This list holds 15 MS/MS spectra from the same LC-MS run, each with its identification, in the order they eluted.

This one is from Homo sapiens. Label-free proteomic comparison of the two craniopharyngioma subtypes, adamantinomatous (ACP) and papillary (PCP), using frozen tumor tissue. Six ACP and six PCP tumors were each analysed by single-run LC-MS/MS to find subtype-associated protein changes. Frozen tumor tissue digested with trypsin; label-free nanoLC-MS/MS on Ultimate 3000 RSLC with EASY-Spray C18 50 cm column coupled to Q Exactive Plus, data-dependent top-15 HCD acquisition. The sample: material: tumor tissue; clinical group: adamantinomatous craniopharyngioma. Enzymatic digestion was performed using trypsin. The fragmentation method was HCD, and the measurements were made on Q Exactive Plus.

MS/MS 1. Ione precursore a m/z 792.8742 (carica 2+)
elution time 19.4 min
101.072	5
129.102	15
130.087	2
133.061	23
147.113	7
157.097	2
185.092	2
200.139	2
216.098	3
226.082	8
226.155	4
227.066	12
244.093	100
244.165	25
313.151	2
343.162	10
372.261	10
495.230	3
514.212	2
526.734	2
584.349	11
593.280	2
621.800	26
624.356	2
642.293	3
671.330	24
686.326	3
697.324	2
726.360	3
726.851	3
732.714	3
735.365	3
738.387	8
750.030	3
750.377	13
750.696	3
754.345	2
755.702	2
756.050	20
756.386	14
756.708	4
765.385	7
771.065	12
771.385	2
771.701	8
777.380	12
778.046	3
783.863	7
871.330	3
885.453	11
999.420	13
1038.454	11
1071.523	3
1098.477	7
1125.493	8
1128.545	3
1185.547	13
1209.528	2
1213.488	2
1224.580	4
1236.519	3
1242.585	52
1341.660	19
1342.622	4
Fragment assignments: y1 at 147.113, y2 at 244.165, y3 at 372.261, y5 at 624.356, y7 at 738.387, y8 at 885.453, y10 at 1071.523, y11 at 1128.545, y12 at 1185.547, y12^2+ at 593.280, y13 at 1242.585, y13^2+ at 621.800, y14 at 1341.660, y14^2+ at 671.330, y15^2+ at 735.365, b2 at 244.093, b3 at 343.162, b12 at 1098.477, b13 at 1213.488, y1-H2O at 129.102, y1-NH3 at 130.087, y2-H2O at 226.155, y13-H2O at 1224.580, y15-H2O^2+ at 726.360, y15-NH3^2+ at 726.851, b2-H2O at 226.082, b2-NH3 at 227.066, a2 at 216.098, parent-H2O^2+ at 783.863, int(VG) at 157.097, imm. Q at 101.072
Proposed peptide: DQVGGGGEFGGHDKPK
Posterior probability: 0.99
Precursor neutral mass: 1583.734 Da

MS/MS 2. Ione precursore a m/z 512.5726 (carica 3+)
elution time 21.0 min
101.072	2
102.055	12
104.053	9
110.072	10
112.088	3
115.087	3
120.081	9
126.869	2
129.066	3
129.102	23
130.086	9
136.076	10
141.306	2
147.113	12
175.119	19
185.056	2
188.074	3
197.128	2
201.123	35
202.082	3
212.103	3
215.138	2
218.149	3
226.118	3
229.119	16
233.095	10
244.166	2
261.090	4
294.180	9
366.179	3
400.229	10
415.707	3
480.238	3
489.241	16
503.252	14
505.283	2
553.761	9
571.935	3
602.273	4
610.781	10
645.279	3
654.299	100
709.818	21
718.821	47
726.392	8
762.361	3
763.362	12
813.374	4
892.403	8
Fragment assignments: y1 at 175.119, y3 at 400.229, y6^2+ at 415.707, y7^2+ at 489.241, y8^2+ at 553.761, y9^2+ at 610.781, y10^2+ at 654.299, y11^2+ at 718.821, b2 at 229.119, y6-NH3 at 813.374, y9-NH3^2+ at 602.273, y11-H2O^2+ at 709.818, a2 at 201.123, int(SN) at 202.082, int(PQ) at 226.118, imm. Q at 101.072, imm. E at 102.055, imm. R-NH3 at 112.088, imm. F at 120.081
Proposed peptide: VESNEFC(cam)NRPQR
Posterior probability: 0.99
Precursor neutral mass: 1534.696 Da

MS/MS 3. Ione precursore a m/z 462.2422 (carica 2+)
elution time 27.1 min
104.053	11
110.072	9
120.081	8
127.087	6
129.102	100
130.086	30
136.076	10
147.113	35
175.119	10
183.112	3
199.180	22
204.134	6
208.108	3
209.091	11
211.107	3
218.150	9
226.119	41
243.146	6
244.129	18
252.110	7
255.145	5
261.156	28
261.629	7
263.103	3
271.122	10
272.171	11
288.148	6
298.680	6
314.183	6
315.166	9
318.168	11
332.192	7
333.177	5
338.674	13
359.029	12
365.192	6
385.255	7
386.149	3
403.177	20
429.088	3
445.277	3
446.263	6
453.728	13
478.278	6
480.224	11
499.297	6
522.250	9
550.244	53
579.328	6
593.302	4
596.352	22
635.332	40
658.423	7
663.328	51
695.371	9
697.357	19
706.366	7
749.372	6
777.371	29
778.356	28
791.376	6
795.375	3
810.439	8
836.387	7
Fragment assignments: y1 at 147.113, y2 at 261.156, b2 at 288.148, b3 at 403.177, b4 at 550.244, b5 at 663.328, b6 at 777.371, y1-H2O at 129.102, y1-NH3 at 130.086, y2-H2O at 243.146, y2-NH3 at 244.129, b2-NH3 at 271.122, b3-NH3 at 386.149, a4 at 522.250, a5 at 635.332, a6 at 749.372, parent-NH3^2+ at 453.728, imm. M at 104.053, imm. F at 120.081
Proposed peptide: MRDFINK
Posterior probability: 0.99
Precursor neutral mass: 922.470 Da

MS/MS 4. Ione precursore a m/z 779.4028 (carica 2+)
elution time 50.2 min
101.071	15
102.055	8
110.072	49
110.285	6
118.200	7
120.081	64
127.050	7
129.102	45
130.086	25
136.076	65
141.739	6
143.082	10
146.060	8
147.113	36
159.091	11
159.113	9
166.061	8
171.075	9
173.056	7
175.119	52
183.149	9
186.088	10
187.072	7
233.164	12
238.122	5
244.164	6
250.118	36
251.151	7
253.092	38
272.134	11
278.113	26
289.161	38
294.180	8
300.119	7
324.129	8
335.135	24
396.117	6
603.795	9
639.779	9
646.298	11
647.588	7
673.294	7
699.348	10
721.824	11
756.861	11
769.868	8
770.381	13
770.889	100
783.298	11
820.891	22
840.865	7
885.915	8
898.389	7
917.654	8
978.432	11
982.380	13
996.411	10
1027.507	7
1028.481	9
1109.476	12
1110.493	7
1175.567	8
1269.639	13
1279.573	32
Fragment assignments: y1 at 175.119, y2 at 289.161, b2 at 272.134, b9 at 1027.507, b11 at 1269.639, parent-NH3^2+ at 770.889, imm. Q at 101.071, imm. E at 102.055
Proposed peptide: RDNALELSQLENR
Posterior probability: 0.90
Precursor neutral mass: 1556.791 Da

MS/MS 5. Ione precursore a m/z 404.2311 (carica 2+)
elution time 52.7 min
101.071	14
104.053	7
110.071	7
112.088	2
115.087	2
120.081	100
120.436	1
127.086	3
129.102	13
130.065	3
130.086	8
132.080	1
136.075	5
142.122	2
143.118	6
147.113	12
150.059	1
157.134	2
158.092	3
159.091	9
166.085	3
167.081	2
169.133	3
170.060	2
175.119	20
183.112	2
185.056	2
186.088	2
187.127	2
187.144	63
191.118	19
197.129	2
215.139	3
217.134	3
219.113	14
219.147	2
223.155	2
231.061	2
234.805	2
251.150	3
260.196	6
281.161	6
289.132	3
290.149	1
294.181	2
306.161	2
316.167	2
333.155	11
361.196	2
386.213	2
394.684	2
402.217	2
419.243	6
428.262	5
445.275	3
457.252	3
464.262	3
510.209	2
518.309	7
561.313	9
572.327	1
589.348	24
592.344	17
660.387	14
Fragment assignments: y1 at 175.119, y2 at 306.161, y3 at 419.243, y4 at 518.309, y5 at 589.348, y6 at 660.387, b2 at 219.113, b3 at 290.149, y1-NH3 at 158.092, y2-NH3 at 289.132, y3-NH3 at 402.217, y5-NH3 at 572.327, a2 at 191.118, imm. M at 104.053, imm. R-NH3 at 112.088, imm. F at 120.081
Proposed peptide: FAAVIMR
Posterior probability: 0.99
Precursor neutral mass: 806.448 Da

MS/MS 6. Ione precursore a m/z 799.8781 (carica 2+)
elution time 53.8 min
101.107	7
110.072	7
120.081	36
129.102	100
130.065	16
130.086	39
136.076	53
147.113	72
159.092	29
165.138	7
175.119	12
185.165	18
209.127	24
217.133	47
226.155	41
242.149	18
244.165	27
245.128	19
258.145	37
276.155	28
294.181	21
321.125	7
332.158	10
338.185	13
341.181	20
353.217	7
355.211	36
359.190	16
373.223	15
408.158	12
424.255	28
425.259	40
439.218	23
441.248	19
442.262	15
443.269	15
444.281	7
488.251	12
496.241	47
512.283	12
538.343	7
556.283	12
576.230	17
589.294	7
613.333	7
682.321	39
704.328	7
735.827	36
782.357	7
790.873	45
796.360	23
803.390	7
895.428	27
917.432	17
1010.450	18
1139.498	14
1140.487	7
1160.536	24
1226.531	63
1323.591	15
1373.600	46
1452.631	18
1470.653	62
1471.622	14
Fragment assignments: y1 at 147.113, y2 at 276.155, y3 at 439.218, y4 at 496.241, y5 at 682.321, y6 at 796.360, y7 at 895.428, y8 at 1010.450, y9 at 1139.498, y10 at 1226.531, y11 at 1373.600, y12 at 1470.653, y12^2+ at 735.827, b2 at 226.155, b3 at 373.223, b5 at 589.294, b6 at 704.328, b7 at 803.390, b8 at 917.432, b10 at 1160.536, b11 at 1323.591, b12 at 1452.631, y1-H2O at 129.102, y1-NH3 at 130.086, y2-H2O at 258.145, b2-NH3 at 209.127, b3-H2O at 355.211, a1 at 101.107, parent-H2O^2+ at 790.873, int(PF-CO) at 217.133, int(PF) at 245.128, int(PFS) at 332.158, int(PFSED) at 576.230, imm. F at 120.081, imm. Y at 136.076, imm. W at 159.092
Proposed peptide: KPFSEDVNWGYEK
Posterior probability: 0.99
Precursor neutral mass: 1597.742 Da

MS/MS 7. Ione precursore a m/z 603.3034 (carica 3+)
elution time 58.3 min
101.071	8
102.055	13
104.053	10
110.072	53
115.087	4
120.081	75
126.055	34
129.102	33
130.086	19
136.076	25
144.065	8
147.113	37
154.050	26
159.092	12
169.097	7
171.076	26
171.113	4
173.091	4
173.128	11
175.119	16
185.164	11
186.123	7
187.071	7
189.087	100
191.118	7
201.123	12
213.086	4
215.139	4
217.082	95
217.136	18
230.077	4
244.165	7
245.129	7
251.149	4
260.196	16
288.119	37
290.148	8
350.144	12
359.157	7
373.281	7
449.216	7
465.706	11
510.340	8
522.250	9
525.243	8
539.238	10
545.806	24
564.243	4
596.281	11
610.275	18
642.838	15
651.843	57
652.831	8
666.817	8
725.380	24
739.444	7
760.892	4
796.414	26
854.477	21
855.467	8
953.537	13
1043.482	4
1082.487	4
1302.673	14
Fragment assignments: y1 at 147.113, y2 at 260.196, y3 at 373.281, y4 at 510.340, y6 at 739.444, y7 at 854.477, y8 at 953.537, y9^2+ at 545.806, y11 at 1302.673, y11^2+ at 651.843, y12^2+ at 725.380, y13^2+ at 760.892, y14^2+ at 796.414, b2 at 217.082, b3 at 288.119, b4 at 359.157, y1-H2O at 129.102, y1-NH3 at 130.086, y11-H2O^2+ at 642.838, a2 at 189.087, int(PD) at 213.086, int(FP) at 245.129, int(HL) at 251.149, int(AAF) at 290.148, int(PDH) at 350.144, int(PDHV) at 449.216, int(PDHVD) at 564.243, imm. Q at 101.071, imm. E at 102.055, imm. H at 110.072, imm. F at 120.081
Proposed peptide: SEAAFPDHVDTQHLIK
Posterior probability: 0.99
Precursor neutral mass: 1806.888 Da

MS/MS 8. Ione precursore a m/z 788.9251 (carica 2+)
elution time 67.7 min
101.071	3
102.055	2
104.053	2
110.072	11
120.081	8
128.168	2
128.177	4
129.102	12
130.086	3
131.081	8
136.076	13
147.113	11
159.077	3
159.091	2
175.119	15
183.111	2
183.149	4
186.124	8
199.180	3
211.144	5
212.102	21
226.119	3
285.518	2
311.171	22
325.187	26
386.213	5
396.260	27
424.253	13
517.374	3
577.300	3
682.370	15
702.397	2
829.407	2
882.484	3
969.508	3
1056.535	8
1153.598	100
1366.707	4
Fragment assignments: y1 at 175.119, y3 at 386.213, y6 at 682.370, y8 at 882.484, y9 at 969.508, y10 at 1056.535, y11 at 1153.598, y11^2+ at 577.300, y13 at 1366.707, b2 at 211.144, b3 at 325.187, b4 at 424.253, a2 at 183.149, a4 at 396.260, int(PN) at 212.102, int(QP) at 226.119, int(PNV) at 311.171, imm. Q at 101.071
Proposed peptide: LPNVPSSSLPAQPNR
Posterior probability: 0.99
Precursor neutral mass: 1575.836 Da

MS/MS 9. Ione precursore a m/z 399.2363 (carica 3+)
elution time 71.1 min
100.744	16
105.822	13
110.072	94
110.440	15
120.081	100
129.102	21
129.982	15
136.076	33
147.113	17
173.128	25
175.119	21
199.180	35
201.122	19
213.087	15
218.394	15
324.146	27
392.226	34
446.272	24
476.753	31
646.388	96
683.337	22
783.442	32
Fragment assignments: y1 at 175.119, y4 at 446.272, y6 at 646.388, y7 at 783.442, y7^2+ at 392.226, y8-NH3^2+ at 476.753, a2 at 199.180, int(SL-CO) at 173.128, int(SL) at 201.122, int(WH) at 324.146, imm. H at 110.072
Proposed peptide: ILWHSLALSR
Posterior probability: 0.90
Precursor neutral mass: 1194.687 Da

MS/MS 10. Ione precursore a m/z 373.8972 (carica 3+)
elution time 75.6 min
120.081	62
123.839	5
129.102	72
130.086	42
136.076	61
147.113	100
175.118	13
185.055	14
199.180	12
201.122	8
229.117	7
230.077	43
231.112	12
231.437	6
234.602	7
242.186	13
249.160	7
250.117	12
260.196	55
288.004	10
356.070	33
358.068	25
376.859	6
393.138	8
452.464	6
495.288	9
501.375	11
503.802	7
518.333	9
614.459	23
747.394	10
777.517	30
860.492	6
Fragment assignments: y1 at 147.113, y2 at 260.196, y4 at 501.375, y5 at 614.459, y6 at 777.517, y8^2+ at 503.802, b2 at 229.117, b6 at 747.394, b7 at 860.492, y1-H2O at 129.102, y1-NH3 at 130.086, y2-H2O at 242.186, y8-NH3^2+ at 495.288, a2 at 201.122, int(DN) at 230.077, int(DNY) at 393.138, int(YLKL) at 518.333, imm. Y at 136.076
Proposed peptide: IDNYLKLLK
Posterior probability: 0.99
Precursor neutral mass: 1118.670 Da

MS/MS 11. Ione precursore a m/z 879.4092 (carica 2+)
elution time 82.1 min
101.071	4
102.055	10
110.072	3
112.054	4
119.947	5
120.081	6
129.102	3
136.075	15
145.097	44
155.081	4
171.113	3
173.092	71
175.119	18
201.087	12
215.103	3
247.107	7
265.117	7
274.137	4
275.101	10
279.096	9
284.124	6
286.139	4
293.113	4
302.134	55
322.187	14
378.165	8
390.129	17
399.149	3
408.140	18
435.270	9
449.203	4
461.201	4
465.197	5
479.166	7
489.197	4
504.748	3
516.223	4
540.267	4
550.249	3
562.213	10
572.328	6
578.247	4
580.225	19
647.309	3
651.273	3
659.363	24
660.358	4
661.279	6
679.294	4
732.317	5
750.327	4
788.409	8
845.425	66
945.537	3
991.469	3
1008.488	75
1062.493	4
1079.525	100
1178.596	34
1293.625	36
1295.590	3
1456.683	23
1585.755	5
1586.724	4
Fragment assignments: y1 at 175.119, y2 at 322.187, y3 at 435.270, y4 at 572.328, y5 at 659.363, y6 at 788.409, y7 at 845.425, y8 at 1008.488, y8^2+ at 504.748, y9 at 1079.525, y9^2+ at 540.267, y10 at 1178.596, y11 at 1293.625, y11^2+ at 647.309, y12 at 1456.683, b2 at 173.092, b3 at 302.134, b4 at 465.197, b5 at 580.225, b6 at 679.294, b7 at 750.327, y8-NH3 at 991.469, y9-NH3 at 1062.493, b2-H2O at 155.081, b3-H2O at 284.124, b5-H2O at 562.213, b6-H2O at 661.279, b7-H2O at 732.317, a2 at 145.097, a3 at 274.137, int(VA) at 171.113, int(AE) at 201.087, int(DV) at 215.103, int(EY-CO) at 265.117, int(EY-H2O) at 275.101, int(YD) at 279.096, int(DVA) at 286.139, int(EY) at 293.113, int(YDV) at 378.165, int(EYD-H2O) at 390.129, int(EYD) at 408.140, int(YDVA) at 449.203, imm. E at 102.055, imm. H at 110.072, imm. F at 120.081, imm. Y at 136.075
Proposed peptide: TAEYDVAYGESHLFR
Posterior probability: 0.99
Precursor neutral mass: 1756.804 Da

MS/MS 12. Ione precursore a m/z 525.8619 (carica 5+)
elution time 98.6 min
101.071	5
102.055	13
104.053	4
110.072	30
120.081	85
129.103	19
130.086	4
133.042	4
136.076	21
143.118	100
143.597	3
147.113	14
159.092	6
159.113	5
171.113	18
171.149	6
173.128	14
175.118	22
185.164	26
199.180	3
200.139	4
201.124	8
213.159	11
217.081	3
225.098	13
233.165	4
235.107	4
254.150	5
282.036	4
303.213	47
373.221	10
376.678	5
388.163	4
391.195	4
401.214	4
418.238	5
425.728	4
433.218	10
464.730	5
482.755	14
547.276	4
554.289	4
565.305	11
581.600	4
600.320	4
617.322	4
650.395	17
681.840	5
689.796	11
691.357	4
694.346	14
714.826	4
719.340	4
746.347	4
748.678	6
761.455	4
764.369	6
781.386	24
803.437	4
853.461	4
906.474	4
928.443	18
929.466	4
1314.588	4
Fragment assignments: y1 at 175.118, y2 at 303.213, y3 at 418.238, y4 at 565.305, y5 at 694.346, y6 at 781.386, y6^2+ at 391.195, y7 at 928.443, y7^2+ at 464.730, y11^2+ at 689.796, y12^2+ at 746.347, y14^3+ at 581.600, y17^3+ at 719.340, b2 at 171.113, y2-NH3^2+ at 143.597, y3-NH3 at 401.214, y6-NH3 at 764.369, y11-CH4SO at 1314.588, a2 at 143.118, int(LS-CO) at 173.128, int(VL-CO) at 185.164, int(LS) at 201.124, int(VL) at 213.159, int(SE) at 217.081, int(SH) at 225.098, int(FS) at 235.107, int(SHY) at 388.163, imm. E at 102.055, imm. M at 104.053, imm. H at 110.072, imm. F at 120.081, imm. Y at 136.076
Proposed peptide: AVVLSHYIHNLSSEM(ox)FSEFDKR
Posterior probability: 0.99
Precursor neutral mass: 2624.273 Da

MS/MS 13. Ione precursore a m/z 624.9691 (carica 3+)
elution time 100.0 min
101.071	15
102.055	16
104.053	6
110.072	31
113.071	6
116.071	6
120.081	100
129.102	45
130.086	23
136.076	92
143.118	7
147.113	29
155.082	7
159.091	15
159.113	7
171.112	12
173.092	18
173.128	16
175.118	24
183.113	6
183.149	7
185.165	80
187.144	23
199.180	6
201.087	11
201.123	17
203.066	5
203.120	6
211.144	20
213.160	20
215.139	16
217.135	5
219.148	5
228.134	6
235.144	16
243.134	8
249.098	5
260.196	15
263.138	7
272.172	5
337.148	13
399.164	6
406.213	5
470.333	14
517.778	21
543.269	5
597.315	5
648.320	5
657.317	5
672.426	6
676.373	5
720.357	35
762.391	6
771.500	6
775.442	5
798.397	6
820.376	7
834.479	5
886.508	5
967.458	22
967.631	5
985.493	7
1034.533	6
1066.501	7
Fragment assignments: y1 at 147.113, y3 at 406.213, y4 at 543.269, y5 at 657.317, y6 at 820.376, y7 at 967.458, y8 at 1066.501, y10^2+ at 648.320, b2 at 213.160, y1-H2O at 129.102, y1-NH3 at 130.086, a2 at 185.165, int(LS-CO) at 173.128, int(LS-H2O) at 183.113, int(LS) at 201.123, int(SD) at 203.066, int(QV) at 228.134, imm. Q at 101.071, imm. M at 104.053, imm. H at 110.072, imm. F at 120.081, imm. Y at 136.076
Proposed peptide: VLSDYTQVFYNHMQK
Posterior probability: 0.99
Precursor neutral mass: 1871.885 Da

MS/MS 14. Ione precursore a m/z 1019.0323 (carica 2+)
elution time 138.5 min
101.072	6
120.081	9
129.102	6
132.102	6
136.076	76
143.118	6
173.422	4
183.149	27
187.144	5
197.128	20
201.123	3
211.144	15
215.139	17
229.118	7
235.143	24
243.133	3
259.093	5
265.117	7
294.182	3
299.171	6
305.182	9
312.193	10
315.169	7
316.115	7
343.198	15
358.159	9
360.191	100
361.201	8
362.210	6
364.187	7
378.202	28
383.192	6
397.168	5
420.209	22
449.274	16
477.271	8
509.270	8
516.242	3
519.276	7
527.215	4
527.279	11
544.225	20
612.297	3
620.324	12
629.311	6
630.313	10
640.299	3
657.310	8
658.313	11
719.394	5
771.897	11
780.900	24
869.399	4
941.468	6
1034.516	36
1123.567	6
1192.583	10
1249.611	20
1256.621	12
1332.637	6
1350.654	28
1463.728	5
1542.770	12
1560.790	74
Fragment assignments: y3 at 305.182, y4 at 420.209, y5 at 519.276, y6 at 620.324, y7 at 719.394, y10 at 1034.516, y12 at 1192.583, y13 at 1249.611, y14 at 1350.654, y15 at 1463.728, y16 at 1560.790, y16^2+ at 780.900, b2 at 215.139, b3 at 378.202, b4 at 477.271, y1-H2O at 129.102, y14-H2O at 1332.637, y16-H2O at 1542.770, y16-H2O^2+ at 771.897, b2-H2O at 197.128, b3-H2O at 360.191, a2 at 187.144, a4 at 449.274, int(PI-CO) at 183.149, int(VT) at 201.123, int(PI) at 211.144, int(TY) at 265.117, int(PIT-H2O) at 294.182, int(PIT) at 312.193, int(TYV) at 364.187, int(PITGGT) at 527.279, imm. Y at 136.076
Proposed peptide: ITYVPITGGTPSMVTVDGTK
Posterior probability: 0.99
Precursor neutral mass: 2036.050 Da

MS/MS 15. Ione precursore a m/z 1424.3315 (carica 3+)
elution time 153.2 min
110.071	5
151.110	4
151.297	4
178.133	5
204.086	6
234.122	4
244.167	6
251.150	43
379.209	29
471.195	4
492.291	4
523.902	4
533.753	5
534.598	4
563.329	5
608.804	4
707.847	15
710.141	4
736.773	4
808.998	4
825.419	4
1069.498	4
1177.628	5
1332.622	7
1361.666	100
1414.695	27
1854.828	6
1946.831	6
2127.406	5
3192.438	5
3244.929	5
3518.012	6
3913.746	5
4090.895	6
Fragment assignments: y10^2+ at 608.804, y12 at 1414.695, y12^2+ at 707.847, y18^2+ at 1069.498, y23^2+ at 1332.622, y31^2+ at 1854.828, b2 at 251.150, b3 at 379.209, b4 at 492.291, b5 at 563.329, b7 at 825.419, imm. H at 110.071
Proposed peptide: LHQLAFDTYQEFNPQTSLC(cam)FSESIPTPSNREETQQK
Posterior probability: 0.90
Precursor neutral mass: 4269.973 Da